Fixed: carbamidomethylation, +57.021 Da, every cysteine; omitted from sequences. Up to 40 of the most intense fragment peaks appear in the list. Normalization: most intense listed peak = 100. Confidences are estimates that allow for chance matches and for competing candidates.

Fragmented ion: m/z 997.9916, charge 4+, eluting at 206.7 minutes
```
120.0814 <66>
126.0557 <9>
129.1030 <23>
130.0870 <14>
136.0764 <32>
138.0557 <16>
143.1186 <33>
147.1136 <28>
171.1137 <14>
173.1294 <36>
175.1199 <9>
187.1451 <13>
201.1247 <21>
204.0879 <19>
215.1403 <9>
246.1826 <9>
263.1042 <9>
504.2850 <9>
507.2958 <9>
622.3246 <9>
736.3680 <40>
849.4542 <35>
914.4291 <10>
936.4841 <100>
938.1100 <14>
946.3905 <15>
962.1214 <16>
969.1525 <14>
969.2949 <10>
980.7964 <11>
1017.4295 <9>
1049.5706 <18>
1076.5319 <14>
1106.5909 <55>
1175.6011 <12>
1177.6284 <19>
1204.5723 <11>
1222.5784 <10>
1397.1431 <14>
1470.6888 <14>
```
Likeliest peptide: GILGYTEDQVVSSDFIGDSHSSIFDAAAGISLNDNFVK
Confidence: fairly high
PTMs: none; Molecular formula: C176H266N44O62; Calculated mass: 3987.9014 Da; Mass error: +9.0 ppm; Explained intensity: 76%; Bonds covered: 15 of 37; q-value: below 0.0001; Order taken from the database: G1-I2, L3-Y5, T6-V10, S12-I23, F24-A27, N35-F36
Peak annotations: immonium F 120.0814 | y1-H2O 129.1030 | y1-NH3 130.0870 | immonium Y 136.0764 | a2 143.1186 | y1 147.1136 | b2 171.1137 | internal SI-CO 173.1294 | internal SI 201.1247 | y2 246.1826 | internal DF 263.1042 | b5 504.2850 | y4 507.2958 | y5 622.3246 | y6 736.3680 | y7 849.4542 | y8 936.4841 | y9 1049.5706 | b10 1076.5319 | y10 1106.5909 | b11 1175.6011 | y11 1177.6284 | b23++ 1204.5723 | b29++ 1470.6888

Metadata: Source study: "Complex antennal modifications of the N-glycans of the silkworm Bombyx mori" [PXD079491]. The sample was taken from Bombyx mori. Conditions of this sample: extract: HILIC glycopeptide enrichment, trypsin in-solution digest. The proteins were cleaved with trypsin. How were the spectra acquired? On Q Exactive HF, using HCD.